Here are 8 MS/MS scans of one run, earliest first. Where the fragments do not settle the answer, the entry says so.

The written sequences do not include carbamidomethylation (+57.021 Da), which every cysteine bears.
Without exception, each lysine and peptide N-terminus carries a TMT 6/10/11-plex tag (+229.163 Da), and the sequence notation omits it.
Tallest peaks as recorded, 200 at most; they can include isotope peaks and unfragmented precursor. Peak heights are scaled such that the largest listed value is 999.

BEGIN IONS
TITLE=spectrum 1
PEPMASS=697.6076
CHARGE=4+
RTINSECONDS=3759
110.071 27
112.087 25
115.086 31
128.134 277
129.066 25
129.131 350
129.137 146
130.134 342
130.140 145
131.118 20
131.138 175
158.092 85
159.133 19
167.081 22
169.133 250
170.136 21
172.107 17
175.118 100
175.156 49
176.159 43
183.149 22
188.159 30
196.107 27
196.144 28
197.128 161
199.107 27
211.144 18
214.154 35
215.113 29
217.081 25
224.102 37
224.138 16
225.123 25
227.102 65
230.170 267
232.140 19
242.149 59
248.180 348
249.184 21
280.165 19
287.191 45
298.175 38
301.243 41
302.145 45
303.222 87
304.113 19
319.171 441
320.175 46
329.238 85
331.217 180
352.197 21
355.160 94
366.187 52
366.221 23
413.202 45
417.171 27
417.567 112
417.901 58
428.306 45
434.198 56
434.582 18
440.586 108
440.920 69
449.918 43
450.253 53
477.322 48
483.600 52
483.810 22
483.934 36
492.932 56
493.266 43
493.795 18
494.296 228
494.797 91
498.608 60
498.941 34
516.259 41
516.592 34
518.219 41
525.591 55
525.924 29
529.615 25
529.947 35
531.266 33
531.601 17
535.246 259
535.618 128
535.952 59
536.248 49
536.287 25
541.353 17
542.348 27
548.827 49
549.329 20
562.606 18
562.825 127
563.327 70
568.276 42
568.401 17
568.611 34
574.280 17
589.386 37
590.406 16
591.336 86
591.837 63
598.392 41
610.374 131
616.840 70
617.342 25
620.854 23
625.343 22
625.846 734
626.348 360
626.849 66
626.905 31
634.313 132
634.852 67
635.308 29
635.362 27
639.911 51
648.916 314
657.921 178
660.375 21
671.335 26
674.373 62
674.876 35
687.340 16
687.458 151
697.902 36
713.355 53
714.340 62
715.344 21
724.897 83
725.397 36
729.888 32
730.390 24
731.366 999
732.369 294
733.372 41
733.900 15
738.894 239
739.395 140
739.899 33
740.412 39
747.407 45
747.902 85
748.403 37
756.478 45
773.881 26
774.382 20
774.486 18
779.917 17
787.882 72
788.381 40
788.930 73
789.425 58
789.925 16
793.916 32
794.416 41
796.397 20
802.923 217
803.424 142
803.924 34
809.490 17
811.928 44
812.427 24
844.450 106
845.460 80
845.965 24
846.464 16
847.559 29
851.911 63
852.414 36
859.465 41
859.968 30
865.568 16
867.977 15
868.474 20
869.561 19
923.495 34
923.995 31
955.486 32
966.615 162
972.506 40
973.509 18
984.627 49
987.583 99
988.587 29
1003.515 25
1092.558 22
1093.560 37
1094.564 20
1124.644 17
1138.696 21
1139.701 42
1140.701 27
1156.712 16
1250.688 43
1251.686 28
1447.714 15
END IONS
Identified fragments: y1 (175.118); y2 (232.140); y3 (319.171); y4 (434.198); y5 (535.246); y6 (634.313); y7 (731.366); y7++ (366.187); y8 (844.450); y9 (972.506); y1-NH3 (158.092); y2-NH3 (215.113); y3-NH3 (302.145); y4-NH3 (417.171); y5-NH3 (518.219); y7-H2O (713.355); y7-NH3 (714.340); y9-NH3 (955.486); int. PVT-H2O (280.165); int. PVT (298.175); int. TDS (304.113); int. PEQ (355.160); int. PVTD (413.202); imm H (110.071); imm R-NH3 (112.087); cleaved tag (230.170); reporter ion (128.134); reporter ion (129.131); reporter ion (129.137); reporter ion (130.134); reporter ion (130.140); reporter ion (131.138); y3 isotope (320.175); y5 isotope (536.248); y7-NH3 isotope (715.344); y7 isotope (732.369); y7 2nd isotope (733.372); y8 isotope (845.460); y8 2nd isotope (846.464); y9 isotope (973.509)
Best match: ARVVNTDHGS[Phospho]PEQLQIPVTDSGR picked at isotope +2 (0.70); ARVVNT[Phospho]DHGSPEQLQIPVTDSGR picked at isotope +2 (0.15)
Localization is not certain.
From protein: Splicing regulator SDE2 (SDE2, Q6IQ49)
Position in protein: 269-291

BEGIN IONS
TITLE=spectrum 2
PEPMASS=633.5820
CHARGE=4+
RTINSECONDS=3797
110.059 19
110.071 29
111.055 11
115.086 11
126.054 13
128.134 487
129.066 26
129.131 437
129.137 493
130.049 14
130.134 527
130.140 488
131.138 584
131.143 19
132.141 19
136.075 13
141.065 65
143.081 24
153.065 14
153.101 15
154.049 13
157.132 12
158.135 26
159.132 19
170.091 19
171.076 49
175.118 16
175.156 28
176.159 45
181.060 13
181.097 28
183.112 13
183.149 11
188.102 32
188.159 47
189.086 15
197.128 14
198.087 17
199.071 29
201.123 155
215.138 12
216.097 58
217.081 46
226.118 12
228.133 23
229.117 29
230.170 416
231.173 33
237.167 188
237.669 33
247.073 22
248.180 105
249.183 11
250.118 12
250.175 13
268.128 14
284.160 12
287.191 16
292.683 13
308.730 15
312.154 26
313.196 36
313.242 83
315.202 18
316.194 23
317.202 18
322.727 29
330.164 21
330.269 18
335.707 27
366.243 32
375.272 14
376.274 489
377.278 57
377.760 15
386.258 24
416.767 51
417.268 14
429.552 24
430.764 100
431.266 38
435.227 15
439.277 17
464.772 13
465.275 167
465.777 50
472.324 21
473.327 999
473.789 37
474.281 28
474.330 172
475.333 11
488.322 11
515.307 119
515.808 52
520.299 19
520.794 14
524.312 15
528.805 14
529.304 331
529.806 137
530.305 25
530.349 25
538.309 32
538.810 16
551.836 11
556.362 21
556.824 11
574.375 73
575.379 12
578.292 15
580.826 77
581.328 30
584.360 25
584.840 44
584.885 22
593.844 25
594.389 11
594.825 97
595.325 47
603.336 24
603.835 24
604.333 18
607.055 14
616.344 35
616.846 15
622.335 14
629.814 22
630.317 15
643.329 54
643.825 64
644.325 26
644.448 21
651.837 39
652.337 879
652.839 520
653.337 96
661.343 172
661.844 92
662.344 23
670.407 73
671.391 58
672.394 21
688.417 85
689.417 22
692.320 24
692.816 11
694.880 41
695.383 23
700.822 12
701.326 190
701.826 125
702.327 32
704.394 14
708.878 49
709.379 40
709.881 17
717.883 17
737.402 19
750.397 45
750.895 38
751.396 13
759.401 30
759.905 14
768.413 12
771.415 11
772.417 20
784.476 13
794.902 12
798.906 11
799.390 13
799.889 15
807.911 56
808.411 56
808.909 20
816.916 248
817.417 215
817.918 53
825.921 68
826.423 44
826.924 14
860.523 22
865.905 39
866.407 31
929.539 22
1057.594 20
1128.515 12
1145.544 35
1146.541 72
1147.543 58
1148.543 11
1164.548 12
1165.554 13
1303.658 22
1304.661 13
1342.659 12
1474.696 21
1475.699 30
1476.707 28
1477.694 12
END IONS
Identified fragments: y1 (376.274); y2 (473.327); y2++ (237.167); y3 (574.375); y4 (688.417); b1 (287.191); b2 (644.448); b2++ (322.727); b3++ (366.243); b4 (860.523); b4++ (430.764); b6++ (578.292); b8++ (701.326); b11++ (865.905); y3-H2O (556.362); y4-H2O (670.407); y4-NH3 (671.391); y4-H2O++ (335.707); y5-NH3 (784.476); y8-H2O++ (556.824); b5-H3PO4 (929.539); b5-H3PO4++ (465.275); b6-H3PO4 (1057.594); b6-H3PO4++ (529.304); b7-H3PO4++ (594.825); b8-H3PO4 (1303.658); b8-H3PO4++ (652.337); b8-H2O++ (692.320); b9-H3PO4++ (708.878); b10-H3PO4++ (759.401); b10-H2O++ (799.390); b11-H3PO4++ (816.916); int. NT-CO (188.102); int. SE-CO (189.086); int. IT-H2O (197.128); int. NT-H2O (198.087); int. SE-H2O (199.071); int. DI-CO (201.123); int. IT (215.138); int. NT (216.097); int. SE (217.081); int. IN (228.133); int. DI (229.117); int. MD (247.073); int. DIT-H2O (312.154); int. DIT (330.164); cleaved tag (230.170); reporter ion (128.134); reporter ion (129.131); reporter ion (129.137); reporter ion (130.134); reporter ion (130.140); reporter ion (131.138); reporter ion (131.143); reporter ion isotope (132.141); cleaved tag isotope (231.173); y2++ isotope (237.669); y1 isotope (377.278); b4++ isotope (431.266); b5-H3PO4++ isotope (465.777); y2 isotope (474.330); y2 2nd isotope (475.333); b6-H3PO4++ isotope (529.806); b6-H3PO4++ 2nd isotope (530.305); y3 isotope (575.379); b7-H3PO4++ isotope (595.325); b8-H3PO4++ isotope (652.839); b8-H3PO4++ 2nd isotope (653.337); y4-NH3 isotope (672.394); y4 isotope (689.417); b8-H2O++ isotope (692.816); b8++ isotope (701.826); b8++ 2nd isotope (702.327); b9-H3PO4++ isotope (709.379); b9-H3PO4++ 2nd isotope (709.881); b10-H3PO4++ isotope (759.905); b10-H2O++ isotope (799.889); b11-H3PO4++ isotope (817.417); b11-H3PO4++ 2nd isotope (817.918); b11++ isotope (866.407); b8-H3PO4 isotope (1304.661)
Best match: GKSES[Phospho]QMDITDINTPK (0.99)
Precursor error: +1.2 ppm
From protein: Neprilysin (MME, P08473)
Position in protein: 2-17

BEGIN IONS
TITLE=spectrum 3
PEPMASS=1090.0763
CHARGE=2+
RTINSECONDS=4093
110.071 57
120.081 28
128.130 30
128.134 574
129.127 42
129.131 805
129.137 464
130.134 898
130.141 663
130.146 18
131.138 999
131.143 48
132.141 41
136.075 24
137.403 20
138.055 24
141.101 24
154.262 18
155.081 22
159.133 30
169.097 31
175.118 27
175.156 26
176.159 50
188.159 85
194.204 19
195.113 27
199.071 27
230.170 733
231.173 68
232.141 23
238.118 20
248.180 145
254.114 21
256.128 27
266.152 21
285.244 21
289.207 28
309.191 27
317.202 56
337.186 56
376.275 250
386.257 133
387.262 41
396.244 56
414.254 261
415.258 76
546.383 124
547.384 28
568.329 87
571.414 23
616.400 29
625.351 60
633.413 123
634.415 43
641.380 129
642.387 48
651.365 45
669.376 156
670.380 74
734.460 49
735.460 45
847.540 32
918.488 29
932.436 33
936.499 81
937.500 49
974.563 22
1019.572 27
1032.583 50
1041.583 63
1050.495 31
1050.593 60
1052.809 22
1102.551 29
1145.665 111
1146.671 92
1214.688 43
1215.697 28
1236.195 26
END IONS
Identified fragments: y1 (376.275); y3 (546.383); y4 (633.413); y5 (734.460); y6 (847.540); y9 (1145.665); b2 (414.254); b4 (568.329); b5 (669.376); y10-H3PO4 (1214.688); b2-H2O (396.244); b5-H2O (651.365); b8-H3PO4 (936.499); a2 (386.257); a5 (641.380); int. PGT-H2O (238.118); int. PGT (256.128); cleaved tag (230.170); reporter ion (128.130); reporter ion (128.134); reporter ion (129.127); reporter ion (129.131); reporter ion (129.137); reporter ion (130.134); reporter ion (130.141); reporter ion (130.146); reporter ion (131.138); reporter ion (131.143); reporter ion isotope (132.141); cleaved tag isotope (231.173); a2 isotope (387.262); b2 isotope (415.258); y3 isotope (547.384); y4 isotope (634.415); a5 isotope (642.387); b5 isotope (670.380); y5 isotope (735.460); b8-H3PO4 isotope (937.500); y9 isotope (1146.671); y10-H3PO4 isotope (1215.697)
Best match: PSPGTPTS[Phospho]PSNLTSGLK (0.95)
Precursor error: +1.9 ppm
From protein: Regulation of nuclear pre-mRNA domain-containing protein 2 (RPRD2, Q5VT52)
Position in protein: 478-494

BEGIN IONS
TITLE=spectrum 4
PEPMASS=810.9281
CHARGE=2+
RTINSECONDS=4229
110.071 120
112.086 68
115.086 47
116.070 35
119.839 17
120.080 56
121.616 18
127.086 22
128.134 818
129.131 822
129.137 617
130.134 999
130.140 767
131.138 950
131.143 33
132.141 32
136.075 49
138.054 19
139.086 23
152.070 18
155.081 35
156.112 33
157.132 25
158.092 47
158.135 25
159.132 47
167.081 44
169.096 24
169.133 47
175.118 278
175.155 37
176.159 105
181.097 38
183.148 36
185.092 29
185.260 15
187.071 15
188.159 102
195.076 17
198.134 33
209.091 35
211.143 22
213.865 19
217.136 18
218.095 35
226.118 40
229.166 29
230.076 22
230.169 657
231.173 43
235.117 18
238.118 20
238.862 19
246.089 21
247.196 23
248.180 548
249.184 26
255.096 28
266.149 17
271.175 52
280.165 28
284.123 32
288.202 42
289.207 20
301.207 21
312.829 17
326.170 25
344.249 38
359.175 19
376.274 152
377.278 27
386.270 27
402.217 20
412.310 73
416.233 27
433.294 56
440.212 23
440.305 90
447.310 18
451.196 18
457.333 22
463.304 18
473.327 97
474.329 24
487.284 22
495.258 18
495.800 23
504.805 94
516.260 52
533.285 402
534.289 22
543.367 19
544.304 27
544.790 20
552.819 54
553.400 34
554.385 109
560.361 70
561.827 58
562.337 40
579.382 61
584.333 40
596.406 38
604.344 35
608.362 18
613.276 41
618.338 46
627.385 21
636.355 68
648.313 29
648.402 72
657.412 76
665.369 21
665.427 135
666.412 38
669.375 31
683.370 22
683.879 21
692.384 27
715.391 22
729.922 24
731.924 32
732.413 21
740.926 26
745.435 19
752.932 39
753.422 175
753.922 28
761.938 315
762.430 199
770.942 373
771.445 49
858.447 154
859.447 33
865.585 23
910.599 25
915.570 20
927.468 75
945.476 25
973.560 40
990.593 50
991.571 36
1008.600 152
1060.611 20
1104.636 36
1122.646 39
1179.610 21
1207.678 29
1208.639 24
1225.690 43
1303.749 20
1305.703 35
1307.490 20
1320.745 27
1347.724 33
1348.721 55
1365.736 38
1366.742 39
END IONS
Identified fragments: y1 (175.118); y2 (288.202); y4 (533.285); y5 (648.313); y7 (858.447); b2 (440.305); b3 (596.406); b7++ (544.790); y1-NH3 (158.092); y2-NH3 (271.175); y3-NH3 (402.217); y4-NH3 (516.260); y8-H3PO4 (927.468); b3-NH3 (579.382); b4-H3PO4 (665.427); b7-H3PO4 (990.593); b7-H3PO4++ (495.800); b8-H3PO4 (1104.636); b8-H3PO4++ (552.819); b9-H3PO4++ (618.338); a2 (412.310); parent-H3PO4++ (761.938); int. PLD (326.170); int. NMI (359.175); int. PLDN (440.212); imm R-NH3 (112.086); cleaved tag (230.169); reporter ion (128.134); reporter ion (129.131); reporter ion (129.137); reporter ion (130.134); reporter ion (130.140); reporter ion (131.138); reporter ion (131.143); reporter ion isotope (132.141); cleaved tag isotope (231.173); y2 isotope (289.207); y4 isotope (534.289); y7 isotope (859.447)
Best match: PLRS[Phospho]PLDNMIR (0.99)
Precursor error: -0.3 ppm
From protein: Transcription factor ETV6 (ETV6, P41212)
Position in protein: 200-210

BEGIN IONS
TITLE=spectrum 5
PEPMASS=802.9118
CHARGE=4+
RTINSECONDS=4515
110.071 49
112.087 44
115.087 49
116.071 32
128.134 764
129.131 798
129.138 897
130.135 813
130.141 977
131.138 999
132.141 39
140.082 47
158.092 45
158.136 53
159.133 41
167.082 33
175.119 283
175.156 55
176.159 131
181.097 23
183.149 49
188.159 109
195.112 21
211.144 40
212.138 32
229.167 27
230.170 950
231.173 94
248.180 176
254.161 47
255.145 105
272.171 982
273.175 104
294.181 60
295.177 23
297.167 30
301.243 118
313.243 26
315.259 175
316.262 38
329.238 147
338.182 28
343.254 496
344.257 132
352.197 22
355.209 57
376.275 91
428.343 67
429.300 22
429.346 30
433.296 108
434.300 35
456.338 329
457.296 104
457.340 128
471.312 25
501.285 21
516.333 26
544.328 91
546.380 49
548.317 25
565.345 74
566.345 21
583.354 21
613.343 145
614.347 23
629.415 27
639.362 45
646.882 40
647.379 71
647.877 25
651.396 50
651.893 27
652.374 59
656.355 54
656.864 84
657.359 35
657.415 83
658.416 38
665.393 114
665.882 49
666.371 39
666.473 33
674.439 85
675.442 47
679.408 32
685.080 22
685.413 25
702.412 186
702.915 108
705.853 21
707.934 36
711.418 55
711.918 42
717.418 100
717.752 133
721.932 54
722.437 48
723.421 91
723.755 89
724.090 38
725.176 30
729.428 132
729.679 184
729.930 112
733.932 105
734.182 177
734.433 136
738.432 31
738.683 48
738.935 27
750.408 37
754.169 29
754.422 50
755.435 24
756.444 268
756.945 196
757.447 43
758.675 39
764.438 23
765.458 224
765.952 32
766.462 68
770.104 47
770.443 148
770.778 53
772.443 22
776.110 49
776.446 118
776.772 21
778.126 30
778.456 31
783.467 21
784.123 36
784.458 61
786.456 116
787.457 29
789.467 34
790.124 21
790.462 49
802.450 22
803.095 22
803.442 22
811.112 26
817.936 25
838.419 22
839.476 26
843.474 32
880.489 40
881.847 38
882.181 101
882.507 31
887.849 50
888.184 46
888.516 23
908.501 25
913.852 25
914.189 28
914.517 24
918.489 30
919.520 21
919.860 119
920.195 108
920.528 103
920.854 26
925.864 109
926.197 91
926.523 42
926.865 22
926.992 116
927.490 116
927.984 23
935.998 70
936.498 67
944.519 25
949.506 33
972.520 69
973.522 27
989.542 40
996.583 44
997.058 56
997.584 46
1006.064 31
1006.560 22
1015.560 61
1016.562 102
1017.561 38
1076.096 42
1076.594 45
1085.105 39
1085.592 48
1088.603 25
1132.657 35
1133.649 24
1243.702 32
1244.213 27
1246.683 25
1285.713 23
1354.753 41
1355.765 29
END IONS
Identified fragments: y1 (175.119); y2 (272.171); b1 (329.238); b2 (457.296); b3 (544.328); b4 (657.415); b5 (786.456); b6 (843.474); b7 (972.520); b8++ (665.393); b9++ (721.932); y1-NH3 (158.092); y2-H2O (254.161); y2-NH3 (255.145); y3-H3PO4 (355.209); y5-H3PO4 (565.345); y6-H3PO4 (652.374); y7-H3PO4 (765.458); y8-H3PO4 (880.489); b10-H3PO4++ (756.444); a1 (301.243); a2 (429.300); a3 (516.333); a4 (629.415); a7 (944.519); imm R-NH3 (112.087); cleaved tag (230.170); reporter ion (128.134); reporter ion (129.131); reporter ion (129.138); reporter ion (130.135); reporter ion (130.141); reporter ion (131.138); reporter ion isotope (132.141); cleaved tag isotope (231.173); y2 isotope (273.175); y5-H3PO4 isotope (566.345); b4 isotope (658.416); b9++ isotope (722.437); b10-H3PO4++ isotope (756.945); b10-H3PO4++ 2nd isotope (757.447); y7-H3PO4 isotope (766.462); b5 isotope (787.457); b7 isotope (973.522)
Best match: VQSLEGEKLS[Phospho]PKS[Phospho]DISPLT[Phospho]PR (0.95)
Precursor error: -0.7 ppm
From protein: Microtubule-associated protein 1B (MAP1B, P46821)
Position in protein: 1770-1790

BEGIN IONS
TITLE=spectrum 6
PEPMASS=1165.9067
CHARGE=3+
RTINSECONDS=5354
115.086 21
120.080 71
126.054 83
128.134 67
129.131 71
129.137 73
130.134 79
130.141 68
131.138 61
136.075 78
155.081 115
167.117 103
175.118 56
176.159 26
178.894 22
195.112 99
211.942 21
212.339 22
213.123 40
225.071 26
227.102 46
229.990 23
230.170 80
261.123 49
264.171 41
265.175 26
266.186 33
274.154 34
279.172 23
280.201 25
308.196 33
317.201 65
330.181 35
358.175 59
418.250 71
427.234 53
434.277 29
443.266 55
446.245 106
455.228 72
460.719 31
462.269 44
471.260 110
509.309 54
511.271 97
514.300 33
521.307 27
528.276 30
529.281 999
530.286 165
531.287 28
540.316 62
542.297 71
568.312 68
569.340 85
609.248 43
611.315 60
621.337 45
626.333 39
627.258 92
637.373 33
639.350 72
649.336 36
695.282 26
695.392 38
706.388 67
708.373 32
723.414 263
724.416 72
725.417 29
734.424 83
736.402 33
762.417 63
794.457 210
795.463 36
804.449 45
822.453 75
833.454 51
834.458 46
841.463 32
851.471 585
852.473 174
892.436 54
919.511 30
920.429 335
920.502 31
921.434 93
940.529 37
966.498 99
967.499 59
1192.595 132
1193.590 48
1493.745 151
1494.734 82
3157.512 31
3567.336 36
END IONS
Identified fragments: y1 (175.118); y5 (569.340); y7 (723.414); y8 (794.457); y9 (851.471); y10 (966.498); y12 (1192.595); y15 (1493.745); b1 (317.201); b2 (446.245); b3 (627.258); b6 (920.429); y7-NH3 (706.388); y9-H2O (833.454); b3-H3PO4 (529.281); b3-H2O (609.248); b4-H3PO4 (626.333); b6-H3PO4 (822.453); b7-H3PO4 (919.511); a2 (418.250); a6 (892.436); int. PG (155.081); int. PP-CO (167.117); int. PP (195.112); int. PE (227.102); int. PY (261.123); int. PPI (308.196); int. PPY (358.175); int. PPPY (455.228); int. PGPPI (462.269); int. PPYL (471.260); int. PPYLA (542.297); int. PPPYL (568.312); int. PPPYLA (639.350); int. PPPPPY (649.336); imm F (120.080); imm Y (136.075); cleaved tag (230.170); reporter ion (128.134); reporter ion (129.131); reporter ion (129.137); reporter ion (130.134); reporter ion (130.141); reporter ion (131.138); b3-H3PO4 isotope (530.286); b3-H3PO4 2nd isotope (531.287); y7 isotope (724.416); y7 2nd isotope (725.417); y8 isotope (795.463); y9-H2O isotope (834.458); y9 isotope (852.473); b6 isotope (921.434); y10 isotope (967.499); y12 isotope (1193.590)
Best match: SET[Phospho]PPVPPPPPYLASYPGFPEN[Deamidated]GAPGPPISR (0.90)
Precursor error: -0.6 ppm
From protein: Protein PRRC2A (PRRC2A, P48634)
Position in protein: 823-853

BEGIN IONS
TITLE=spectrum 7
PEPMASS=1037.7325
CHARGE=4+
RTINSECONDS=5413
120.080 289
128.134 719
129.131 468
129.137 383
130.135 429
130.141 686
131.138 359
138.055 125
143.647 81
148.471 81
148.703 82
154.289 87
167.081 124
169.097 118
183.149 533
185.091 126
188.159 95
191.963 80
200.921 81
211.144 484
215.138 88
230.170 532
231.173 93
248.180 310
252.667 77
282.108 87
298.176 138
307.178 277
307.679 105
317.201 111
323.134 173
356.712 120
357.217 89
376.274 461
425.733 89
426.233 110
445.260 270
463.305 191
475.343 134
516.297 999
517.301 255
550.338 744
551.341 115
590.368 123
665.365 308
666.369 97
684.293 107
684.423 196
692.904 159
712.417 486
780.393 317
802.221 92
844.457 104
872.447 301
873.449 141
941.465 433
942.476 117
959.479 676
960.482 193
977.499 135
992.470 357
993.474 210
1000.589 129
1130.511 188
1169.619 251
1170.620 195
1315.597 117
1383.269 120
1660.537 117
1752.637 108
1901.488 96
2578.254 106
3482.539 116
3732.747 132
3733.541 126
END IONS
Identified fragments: y1 (376.274); y2 (463.305); y3 (550.338); y4 (665.365); y5 (780.393); y7 (992.470); b1 (317.201); b2 (445.260); b3 (516.297); b5 (712.417); b6 (872.447); b7 (959.479); b9 (1169.619); b32 (3482.539); b7-H2O (941.465); a5 (684.423); a6 (844.457); int. SP-H2O (167.081); int. AP (169.097); int. PL-CO (183.149); int. SP (185.091); int. PL (211.144); int. SPL (298.176); imm F (120.080); cleaved tag (230.170); reporter ion (128.134); reporter ion (129.131); reporter ion (129.137); reporter ion (130.135); reporter ion (130.141); reporter ion (131.138); cleaved tag isotope (231.173); b3 isotope (517.301); y3 isotope (551.341); y4 isotope (666.369); b6 isotope (873.449); b7-H2O isotope (942.476); b7 isotope (960.482); y7 isotope (993.474); b9 isotope (1170.620)
Best match: SQAPVCSPLVFSDPLMGPASASSSNPSSS[Phospho]PDDDSSK picked at isotope +1 (0.35); SQAPVCSPLVFSDPLMGPASASSSNPSS[Phospho]SPDDDSSK picked at isotope +1 (0.10); SQAPVCSPLVFSDPLMGPASASSSNPS[Phospho]SSPDDDSSK picked at isotope +1 (0.10); SQAPVCSPLVFS[Phospho]DPLMGPASASSSNPSSSPDDDSSK picked at isotope +1 (0.10)
Localization is not certain.

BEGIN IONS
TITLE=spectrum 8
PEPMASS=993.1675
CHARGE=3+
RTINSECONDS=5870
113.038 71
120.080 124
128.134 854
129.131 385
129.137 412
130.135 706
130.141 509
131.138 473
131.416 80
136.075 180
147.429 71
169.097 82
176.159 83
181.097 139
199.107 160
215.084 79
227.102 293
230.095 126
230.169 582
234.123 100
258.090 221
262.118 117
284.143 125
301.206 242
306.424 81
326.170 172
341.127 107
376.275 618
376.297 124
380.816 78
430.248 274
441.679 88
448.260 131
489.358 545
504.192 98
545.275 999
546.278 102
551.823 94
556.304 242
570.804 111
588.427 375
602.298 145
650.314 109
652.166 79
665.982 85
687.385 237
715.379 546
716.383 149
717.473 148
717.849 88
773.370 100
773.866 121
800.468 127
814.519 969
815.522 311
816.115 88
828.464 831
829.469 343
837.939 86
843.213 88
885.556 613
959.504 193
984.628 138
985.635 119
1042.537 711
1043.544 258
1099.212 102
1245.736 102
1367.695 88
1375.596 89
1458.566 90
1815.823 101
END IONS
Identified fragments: y1 (376.275); y2 (489.358); y3 (588.427); y4 (717.473); y5 (814.519); y6 (885.556); y7 (984.628); y9 (1245.736); b1 (301.206); b2 (430.248); b3 (545.275); b4 (602.298); b5 (715.379); b6 (828.464); b7 (959.504); b8-H3PO4 (1042.537); a5 (687.385); a6 (800.468); int. AP (169.097); int. PE-CO (199.107); int. PE (227.102); int. PC-CO (230.095); int. NF-CO (234.123); int. PC (258.090); int. NF (262.118); int. PEV (326.170); imm F (120.080); imm Y (136.075); cleaved tag (230.169); reporter ion (128.134); reporter ion (129.131); reporter ion (129.137); reporter ion (130.135); reporter ion (130.141); reporter ion (131.138); b3 isotope (546.278); b5 isotope (716.383); y5 isotope (815.522); b6 isotope (829.469); y7 isotope (985.635); b8-H3PO4 isotope (1043.544)
Best match: AEN[Deamidated]GLLMT[Phospho]PCYTANFVAPEVLK (0.90)
Precursor error: +0.8 ppm

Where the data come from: Taxon: Homo sapiens. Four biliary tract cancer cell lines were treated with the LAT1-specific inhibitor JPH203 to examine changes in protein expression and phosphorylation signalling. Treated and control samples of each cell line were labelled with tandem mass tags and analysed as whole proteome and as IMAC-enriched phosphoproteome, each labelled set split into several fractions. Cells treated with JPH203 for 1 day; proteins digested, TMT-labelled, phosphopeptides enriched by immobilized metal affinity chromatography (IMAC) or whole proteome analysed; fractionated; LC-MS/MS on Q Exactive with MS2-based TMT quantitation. Recorded for this sample: strain: KKU-213; material: biliary tract cancer cells; extract: IMAC phosphopeptide enrichment. Enzyme: trypsin. Run on Q Exactive.